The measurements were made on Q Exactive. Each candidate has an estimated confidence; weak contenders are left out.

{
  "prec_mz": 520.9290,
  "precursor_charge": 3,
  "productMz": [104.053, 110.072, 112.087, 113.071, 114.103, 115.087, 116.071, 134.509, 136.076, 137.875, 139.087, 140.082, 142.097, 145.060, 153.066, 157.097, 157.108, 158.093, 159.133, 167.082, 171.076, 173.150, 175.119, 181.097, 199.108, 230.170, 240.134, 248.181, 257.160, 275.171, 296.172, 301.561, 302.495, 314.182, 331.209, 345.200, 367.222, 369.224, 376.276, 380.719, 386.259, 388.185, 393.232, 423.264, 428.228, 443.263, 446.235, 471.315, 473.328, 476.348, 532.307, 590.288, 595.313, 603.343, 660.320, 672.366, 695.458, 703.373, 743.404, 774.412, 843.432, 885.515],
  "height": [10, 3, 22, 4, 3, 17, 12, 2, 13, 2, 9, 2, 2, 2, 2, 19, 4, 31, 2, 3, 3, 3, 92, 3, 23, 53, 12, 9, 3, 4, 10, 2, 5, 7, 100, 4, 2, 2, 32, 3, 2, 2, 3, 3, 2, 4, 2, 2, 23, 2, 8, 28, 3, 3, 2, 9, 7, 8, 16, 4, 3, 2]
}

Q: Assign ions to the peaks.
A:
175.119,y1
331.209,y3
446.235,y4
590.288,y6
703.373,y7
774.412,y8
393.232,b1
275.171,b2 2+
157.108,y1-H2O
158.093,y1-NH3
257.160,y2-NH3
314.182,y3-NH3
428.228,y4-H2O
843.432,y9-H3PO4
532.307,b2-NH3
603.343,b3-NH3
345.200,b4-H3PO4 2+
380.719,b5-H3PO4 2+
595.313,b10-H3PO4 2+
145.060,GS internal
157.097,GV internal
112.087,immonium R-NH3
136.076,immonium Y
230.170,intact tag

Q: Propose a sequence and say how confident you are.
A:
1. [TMT6plex]-YRAS[Phospho]ALGSDGVR | confident, 99%

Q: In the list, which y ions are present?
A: y1, y3, y4, y6, y7 and y8.

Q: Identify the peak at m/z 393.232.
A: m/z 393.232 = b1; the first residue (Y), charge 1+.

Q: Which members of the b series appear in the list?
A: b1 and b2.